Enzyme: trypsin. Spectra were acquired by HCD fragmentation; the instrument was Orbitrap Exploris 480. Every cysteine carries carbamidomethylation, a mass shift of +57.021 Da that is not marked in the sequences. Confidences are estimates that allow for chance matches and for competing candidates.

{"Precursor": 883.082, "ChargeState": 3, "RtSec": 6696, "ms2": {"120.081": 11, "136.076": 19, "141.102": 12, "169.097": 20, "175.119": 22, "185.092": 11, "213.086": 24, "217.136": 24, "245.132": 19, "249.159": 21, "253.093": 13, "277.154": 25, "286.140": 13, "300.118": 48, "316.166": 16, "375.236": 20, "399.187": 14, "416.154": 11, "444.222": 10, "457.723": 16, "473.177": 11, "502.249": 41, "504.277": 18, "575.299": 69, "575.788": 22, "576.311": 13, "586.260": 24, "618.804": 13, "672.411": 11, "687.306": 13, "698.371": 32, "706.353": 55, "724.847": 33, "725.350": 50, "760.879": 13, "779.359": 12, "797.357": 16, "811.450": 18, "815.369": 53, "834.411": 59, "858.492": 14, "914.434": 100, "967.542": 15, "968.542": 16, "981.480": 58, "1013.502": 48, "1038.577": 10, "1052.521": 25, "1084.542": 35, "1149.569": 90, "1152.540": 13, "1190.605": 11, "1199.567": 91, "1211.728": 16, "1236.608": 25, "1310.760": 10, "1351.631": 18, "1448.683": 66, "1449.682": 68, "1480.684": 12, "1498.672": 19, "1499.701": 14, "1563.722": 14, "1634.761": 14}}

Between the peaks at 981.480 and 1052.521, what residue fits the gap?
A residue mass of 71.037, that of alanine (A), matches the observed gap of 71.041.

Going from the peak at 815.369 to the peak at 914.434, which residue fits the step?
The peaks are 99.065 apart, matching valine (V) with residue mass 99.068.

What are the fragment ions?
175.119,y1 +R
375.236,y3 +TV
504.277,y4 +E
706.353,y6 +MA
834.411,y7 +Q
981.480,y8 +F
1052.521,y9 +A
1149.569,y10 +P
1236.608,y11 +S
618.804,y11^2
1351.631,y12 +D
1448.683,y13 +P
724.847,y13^2
1563.722,y14 +D
1634.761,y15 +A
253.093,b2 +DH
416.154,b3 +Y
473.177,b4 +G
586.260,b5 +I
687.306,b6 +T
815.369,b7 +Q
914.434,b8 +V
457.723,b8^2
1013.502,b9 +V
1084.542,b10 +A
1199.567,b11 +D
1498.672,b14 +PDS
797.357,b7-H2O
399.187,b7-H2O^2
1480.684,b14-H2O
141.102,int. PA-CO
169.097,int. PA
185.092,int. SP
213.086,int. DP
286.140,int. VAD
300.118,int. PDS
316.166,int. PAF
444.222,int. PAFQ
120.081,immonium F
136.076,immonium Y
725.350,y13^2 isotope
1449.682,y13 isotope

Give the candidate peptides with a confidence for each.
DHYGITQVVADPDSPAFQMAETVR (confident)
Probable co-eluting peptide: YLVTDDDRVIMASEAGVLPVPEEK, 3+, precursor 882.79. Ions: b2 277.154, y4 502.249, y6 698.371, y7 811.450, y9 967.542, y10 1038.577, b10 1190.605